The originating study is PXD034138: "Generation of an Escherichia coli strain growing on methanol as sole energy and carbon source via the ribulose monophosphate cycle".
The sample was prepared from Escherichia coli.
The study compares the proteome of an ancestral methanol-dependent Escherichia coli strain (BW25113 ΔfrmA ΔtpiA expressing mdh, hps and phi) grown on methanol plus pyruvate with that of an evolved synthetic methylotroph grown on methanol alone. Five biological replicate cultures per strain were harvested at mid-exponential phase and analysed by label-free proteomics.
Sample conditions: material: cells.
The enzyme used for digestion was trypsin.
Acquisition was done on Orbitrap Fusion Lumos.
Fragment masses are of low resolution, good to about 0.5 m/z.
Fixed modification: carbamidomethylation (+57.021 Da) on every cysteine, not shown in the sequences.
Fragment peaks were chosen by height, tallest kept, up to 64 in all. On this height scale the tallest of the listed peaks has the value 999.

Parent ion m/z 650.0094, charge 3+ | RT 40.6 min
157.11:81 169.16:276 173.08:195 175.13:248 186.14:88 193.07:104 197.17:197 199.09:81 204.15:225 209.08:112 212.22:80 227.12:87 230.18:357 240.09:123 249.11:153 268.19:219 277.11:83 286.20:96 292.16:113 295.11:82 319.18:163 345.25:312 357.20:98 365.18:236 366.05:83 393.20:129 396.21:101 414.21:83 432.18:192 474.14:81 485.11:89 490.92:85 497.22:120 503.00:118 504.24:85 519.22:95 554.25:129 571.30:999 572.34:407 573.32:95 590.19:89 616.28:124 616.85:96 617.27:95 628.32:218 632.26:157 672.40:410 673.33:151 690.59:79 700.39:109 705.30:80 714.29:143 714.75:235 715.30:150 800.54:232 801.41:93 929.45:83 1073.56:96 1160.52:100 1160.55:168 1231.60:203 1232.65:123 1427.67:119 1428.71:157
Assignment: TAGYKPVASGSEKTPEGLR - high, 99%
Modifications: none | Matched intensity: 52% | Bond coverage: 14 of 18 | Species: Escherichia coli | Measured neutral mass: 1947.006 Da | Residues whose order the peaks leave open: T1-A2, P6-V7, G10-S11, G17-L18
Fragment assignments: 157.11 -> y_1-H2O | 173.08 -> b_2 | 175.13 -> y_1 | 230.18 -> b_3 | 286.20 -> y_5 2+ | 345.25 -> y_3 | 365.18 -> a_4 | 393.20 -> b_4 | 474.14 -> y_4 | 554.25 -> y_5-NH3 or b_17 3+ | 571.30 -> y_5 | 572.34 -> y_5 iso1 | 672.40 -> y_6 | 673.33 -> y_6 iso1 | 700.39 -> b_7-NH3 | 705.30 -> y_14-H2O 2+ | 714.29 -> y_14 2+ | 800.54 -> y_7 | 801.41 -> y_7 iso1 | 929.45 -> y_8 | 1073.56 -> y_10 | 1160.55 -> y_11 | 1231.60 -> y_12 | 1232.65 -> y_12 iso1 | 1427.67 -> y_14